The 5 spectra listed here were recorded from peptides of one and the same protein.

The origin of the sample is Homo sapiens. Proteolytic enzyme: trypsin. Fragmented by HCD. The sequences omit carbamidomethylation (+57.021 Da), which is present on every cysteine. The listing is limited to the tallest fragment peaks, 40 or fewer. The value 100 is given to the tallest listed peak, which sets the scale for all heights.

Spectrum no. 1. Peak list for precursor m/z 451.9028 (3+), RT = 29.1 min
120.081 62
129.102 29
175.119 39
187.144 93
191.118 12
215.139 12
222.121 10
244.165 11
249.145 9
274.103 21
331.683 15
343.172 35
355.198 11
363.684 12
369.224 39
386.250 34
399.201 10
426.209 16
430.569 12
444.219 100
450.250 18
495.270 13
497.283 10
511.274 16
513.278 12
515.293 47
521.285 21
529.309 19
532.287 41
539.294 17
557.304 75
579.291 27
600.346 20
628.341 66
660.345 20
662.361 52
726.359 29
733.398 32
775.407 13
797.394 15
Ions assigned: [(175.12, "y1"), (450.25, "y3"), (579.29, "y4"), (726.36, "y5"), (363.68, "y5 2+"), (797.39, "y6"), (399.20, "y6 2+"), (343.17, "b3"), (444.22, "b4"), (557.30, "b5"), (628.34, "b6"), (775.41, "b7"), (386.25, "y3-CH4SO"), (515.29, "y4-CH4SO"), (662.36, "y5-CH4SO"), (331.68, "y5-CH4SO 2+"), (733.40, "y6-CH4SO"), (426.21, "b4-H2O"), (539.29, "b5-H2O"), (529.31, "a5"), (600.35, "a6"), (430.57, "precursor-CH4SO 3+"), (187.14, "internal TL-CO"), (215.14, "internal TL"), (120.08, "imm F")]
Peptide: RADTLAFEM[Oxidation]KR
Certainty: 0.99

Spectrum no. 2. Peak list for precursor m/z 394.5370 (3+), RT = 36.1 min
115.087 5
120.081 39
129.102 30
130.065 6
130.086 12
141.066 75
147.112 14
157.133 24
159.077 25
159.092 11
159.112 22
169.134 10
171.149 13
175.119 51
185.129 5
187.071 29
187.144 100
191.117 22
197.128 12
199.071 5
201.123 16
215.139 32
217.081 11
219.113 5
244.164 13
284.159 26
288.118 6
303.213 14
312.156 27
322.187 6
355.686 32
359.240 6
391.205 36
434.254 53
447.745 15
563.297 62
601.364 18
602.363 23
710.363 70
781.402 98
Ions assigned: [(175.12, "y1"), (303.21, "y2"), (434.25, "y3"), (563.30, "y4"), (710.36, "y5"), (355.69, "y5 2+"), (781.40, "y6"), (391.21, "y6 2+"), (447.75, "y7 2+"), (187.07, "b2"), (288.12, "b3"), (159.08, "a2"), (157.13, "internal LA-CO"), (185.13, "internal LA"), (187.14, "internal TL-CO"), (191.12, "internal AF-CO"), (197.13, "internal TL-H2O"), (199.07, "internal DT-H2O"), (215.14, "internal TL"), (217.08, "internal DT"), (219.11, "internal AF"), (120.08, "imm F")]
Peptide: ADTLAFEMKR
Certainty: 0.99

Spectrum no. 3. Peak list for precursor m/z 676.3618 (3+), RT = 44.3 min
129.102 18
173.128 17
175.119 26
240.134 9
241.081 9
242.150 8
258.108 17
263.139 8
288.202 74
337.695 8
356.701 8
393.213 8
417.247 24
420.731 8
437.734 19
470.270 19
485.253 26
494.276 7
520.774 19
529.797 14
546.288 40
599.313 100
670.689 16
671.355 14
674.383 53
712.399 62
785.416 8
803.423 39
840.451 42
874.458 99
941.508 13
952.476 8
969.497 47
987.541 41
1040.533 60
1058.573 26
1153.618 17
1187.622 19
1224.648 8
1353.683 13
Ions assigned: [(175.12, "y1"), (288.20, "y2"), (417.25, "y3"), (546.29, "y4"), (674.38, "y5"), (337.70, "y5 2+"), (803.42, "y6"), (874.46, "y7"), (437.73, "y7 2+"), (987.54, "y8"), (494.28, "y8 2+"), (1058.57, "y9"), (529.80, "y9 2+"), (1187.62, "y10"), (470.27, "b4"), (599.31, "b5"), (712.40, "b6"), (356.70, "b6 2+"), (840.45, "b7"), (420.73, "b7 2+"), (969.50, "b8"), (485.25, "b8 2+"), (1040.53, "b9"), (520.77, "b9 2+"), (1153.62, "b10"), (1224.65, "b11"), (1353.68, "b12"), (785.42, "y6-H2O"), (393.21, "y6-H2O 2+"), (952.48, "b8-NH3"), (941.51, "a8"), (670.69, "precursor-NH3 3+"), (242.15, "internal LQ"), (258.11, "internal QE")]
Peptide: RALEELQEALAEKEELR
Certainty: 0.99

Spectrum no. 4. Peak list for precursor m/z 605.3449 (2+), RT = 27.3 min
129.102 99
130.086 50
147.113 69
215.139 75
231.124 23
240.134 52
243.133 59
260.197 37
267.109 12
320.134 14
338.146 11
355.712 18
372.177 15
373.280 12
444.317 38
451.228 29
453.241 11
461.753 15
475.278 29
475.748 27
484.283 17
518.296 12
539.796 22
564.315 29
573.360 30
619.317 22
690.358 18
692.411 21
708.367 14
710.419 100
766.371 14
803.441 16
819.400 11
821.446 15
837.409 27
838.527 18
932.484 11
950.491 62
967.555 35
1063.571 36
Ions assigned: [(147.11, "y1"), (260.20, "y2"), (373.28, "y3"), (444.32, "y4"), (573.36, "y5"), (710.42, "y6"), (355.71, "y6 2+"), (967.56, "y8"), (484.28, "y8 2+"), (243.13, "b2"), (372.18, "b3"), (766.37, "b6"), (837.41, "b7"), (950.49, "b8"), (475.75, "b8 2+"), (1063.57, "b9"), (129.10, "y1-H2O"), (130.09, "y1-NH3"), (692.41, "y6-H2O"), (475.28, "y8-H2O 2+"), (539.80, "y9-H2O 2+"), (619.32, "b5-H2O"), (819.40, "b7-H2O"), (932.48, "b8-H2O"), (215.14, "a2"), (267.11, "internal HE"), (320.13, "internal HEA-H2O"), (338.15, "internal HEA"), (451.23, "internal HEAL")]
Peptide: LEEKHEALLK
Certainty: 0.99

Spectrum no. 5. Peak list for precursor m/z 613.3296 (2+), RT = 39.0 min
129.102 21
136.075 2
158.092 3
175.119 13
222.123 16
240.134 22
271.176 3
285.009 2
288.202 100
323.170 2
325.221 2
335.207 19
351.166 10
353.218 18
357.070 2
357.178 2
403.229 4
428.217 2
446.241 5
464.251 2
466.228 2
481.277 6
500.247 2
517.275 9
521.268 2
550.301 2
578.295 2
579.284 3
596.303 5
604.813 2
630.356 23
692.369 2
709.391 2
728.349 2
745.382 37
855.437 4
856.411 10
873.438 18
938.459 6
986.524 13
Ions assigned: [(175.12, "y1"), (288.20, "y2"), (403.23, "y3"), (517.28, "y4"), (630.36, "y5"), (745.38, "y6"), (873.44, "y7"), (986.52, "y8"), (240.13, "b2"), (353.22, "b3"), (481.28, "b4"), (596.30, "b5"), (709.39, "b6"), (938.46, "b8"), (158.09, "y1-NH3"), (271.18, "y2-NH3"), (500.25, "y4-NH3"), (728.35, "y6-NH3"), (855.44, "y7-H2O"), (856.41, "y7-NH3"), (428.22, "y7-H2O 2+"), (222.12, "b2-H2O"), (335.21, "b3-H2O"), (464.25, "b4-NH3"), (578.30, "b5-H2O"), (325.22, "a3"), (604.81, "precursor-NH3 2+"), (357.18, "internal LQD")]
Peptide: [Gln->pyro-Glu]-QKLQDLNDLR
Certainty: 0.99

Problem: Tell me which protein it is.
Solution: Protein Hook homolog 1 (HOOK1, Q9UJC3).

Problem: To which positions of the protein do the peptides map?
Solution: RALEELQEALAEKEELR (182-198), QKLQDLNDLR (328-337), RADTLAFEMKR (391-401), ADTLAFEMKR (392-401), LEEKHEALLK (402-411).

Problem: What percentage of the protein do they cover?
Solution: Of 728 residues, they cover 48 (7%).